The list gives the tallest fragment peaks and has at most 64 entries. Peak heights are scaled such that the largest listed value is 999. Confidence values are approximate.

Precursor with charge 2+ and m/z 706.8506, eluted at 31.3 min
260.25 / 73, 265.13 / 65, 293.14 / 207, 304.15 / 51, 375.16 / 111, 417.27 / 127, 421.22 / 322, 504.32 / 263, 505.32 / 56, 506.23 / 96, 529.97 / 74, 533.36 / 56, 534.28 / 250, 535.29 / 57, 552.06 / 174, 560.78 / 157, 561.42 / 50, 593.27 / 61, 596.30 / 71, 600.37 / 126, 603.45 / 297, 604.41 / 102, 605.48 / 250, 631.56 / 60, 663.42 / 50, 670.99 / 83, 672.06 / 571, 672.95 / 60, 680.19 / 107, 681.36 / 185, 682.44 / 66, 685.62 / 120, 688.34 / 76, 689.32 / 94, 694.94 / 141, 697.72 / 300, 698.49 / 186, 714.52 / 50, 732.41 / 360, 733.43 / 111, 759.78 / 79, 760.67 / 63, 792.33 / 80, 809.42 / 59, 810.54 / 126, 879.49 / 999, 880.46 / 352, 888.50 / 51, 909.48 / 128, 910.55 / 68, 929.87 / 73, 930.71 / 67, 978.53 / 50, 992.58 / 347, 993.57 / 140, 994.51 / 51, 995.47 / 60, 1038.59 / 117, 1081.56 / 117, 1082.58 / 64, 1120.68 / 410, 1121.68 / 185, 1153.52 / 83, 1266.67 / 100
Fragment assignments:
879.49,y7
1120.68,y9
732.41,y6
880.46,y7 iso1
992.58,y8
421.22,b3
697.72,p-H2O(2+)
603.45,y5
504.32,y4
534.28,b4
293.14,b2
1121.68,y9 iso1
681.36,b5
552.06,y9-H2O(2+)
560.78,y9(2+)
993.57,y8 iso1
909.48,b7
810.54,b6
1038.59,b8
375.16,y3
733.43,y6 iso1
604.41,y5 iso1
1266.67,b10
506.23,a4
1153.52,b9
792.33,b6-H2O
260.25,y2
910.55,b7 iso1
682.44,b5 iso1
265.13,a2
535.29,b4 iso1
505.32,y4 iso1
663.42,b5-H2O
714.52,y6-H2O
Top hit: YEQIFEVEDLK
P(correct): 99%
Modified residues: none
Chemical formula: C65H97N13O22
Monoisotopic mass: 1411.6871 Da
Mass error: -0.3 ppm
Share of listed intensity explained: 68%
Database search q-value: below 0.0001
Neutral mass: 1411.687 Da
Order taken from the database: Y1-E2

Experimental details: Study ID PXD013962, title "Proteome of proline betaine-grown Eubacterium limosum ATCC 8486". Sample organism: Eubacterium limosum. The sample: strain: ATCC 8486; material: cells; medium: defined medium with 50 mM proline betaine; treatment: growth substrate proline betaine. Protease used: trypsin. Spectrometer: Orbitrap Fusion. The fragment scans are low resolution (about ±0.5 m/z).